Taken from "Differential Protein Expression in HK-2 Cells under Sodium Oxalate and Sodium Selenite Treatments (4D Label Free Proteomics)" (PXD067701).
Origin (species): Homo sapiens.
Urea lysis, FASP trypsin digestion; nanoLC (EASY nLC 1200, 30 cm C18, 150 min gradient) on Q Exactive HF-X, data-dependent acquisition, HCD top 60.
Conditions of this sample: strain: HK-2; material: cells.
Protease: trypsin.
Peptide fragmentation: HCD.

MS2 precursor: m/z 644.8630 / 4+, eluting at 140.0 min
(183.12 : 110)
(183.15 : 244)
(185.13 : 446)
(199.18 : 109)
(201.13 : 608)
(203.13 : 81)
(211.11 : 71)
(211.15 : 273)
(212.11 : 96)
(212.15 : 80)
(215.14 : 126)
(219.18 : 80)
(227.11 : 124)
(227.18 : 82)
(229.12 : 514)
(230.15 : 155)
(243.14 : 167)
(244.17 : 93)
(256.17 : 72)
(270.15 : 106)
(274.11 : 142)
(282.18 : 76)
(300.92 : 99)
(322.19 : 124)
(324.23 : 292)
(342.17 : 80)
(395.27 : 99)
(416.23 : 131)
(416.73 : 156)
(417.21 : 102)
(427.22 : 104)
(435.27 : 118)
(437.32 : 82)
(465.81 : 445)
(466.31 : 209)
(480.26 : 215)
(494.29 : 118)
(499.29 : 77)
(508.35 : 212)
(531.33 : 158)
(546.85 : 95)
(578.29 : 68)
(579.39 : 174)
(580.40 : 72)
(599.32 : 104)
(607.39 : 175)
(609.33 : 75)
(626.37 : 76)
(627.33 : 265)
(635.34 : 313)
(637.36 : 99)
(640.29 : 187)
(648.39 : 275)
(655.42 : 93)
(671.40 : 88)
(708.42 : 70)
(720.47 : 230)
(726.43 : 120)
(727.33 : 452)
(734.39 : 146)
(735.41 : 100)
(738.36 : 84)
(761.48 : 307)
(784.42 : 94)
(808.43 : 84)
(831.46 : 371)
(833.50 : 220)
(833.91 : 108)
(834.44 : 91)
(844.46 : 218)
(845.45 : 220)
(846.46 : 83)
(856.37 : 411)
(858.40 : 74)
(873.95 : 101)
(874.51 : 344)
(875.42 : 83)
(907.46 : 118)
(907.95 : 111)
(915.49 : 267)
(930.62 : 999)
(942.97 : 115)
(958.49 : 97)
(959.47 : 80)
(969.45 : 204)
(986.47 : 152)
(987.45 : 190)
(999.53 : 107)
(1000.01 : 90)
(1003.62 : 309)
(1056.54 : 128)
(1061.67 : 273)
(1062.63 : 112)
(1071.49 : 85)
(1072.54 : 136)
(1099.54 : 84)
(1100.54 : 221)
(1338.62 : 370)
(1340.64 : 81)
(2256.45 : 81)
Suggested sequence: ALAPLLLAFVTKPNSALESC(cam)SFAR, probability 99%
Modified residues: carbamidomethylation on C20
Elemental formula: C117H190N30O33S
Error: +15.4 ppm
Share of listed intensity explained: 18%
Cleavages seen: 13 of 23
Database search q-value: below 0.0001
Protein: Ran GTPase-activating protein 1 (RANGAP1, P46060)
Species: Homo sapiens
Precursor neutral mass: 2575.423 Da
Order not fixed by the main ion series: A1-L2, P4-L5, V10-K12, P13-A16, S21-R24
Fragment assignments:
mz,ion
480.26,y4+
640.29,y5+
727.33,y6+
856.37,y7+
969.45,y8+
1338.62,y12+
833.91,y15++
907.46,y16++
942.97,y17++
999.53,y18++
185.13,b2+
256.17,b3+
466.31,b5+
579.39,b6+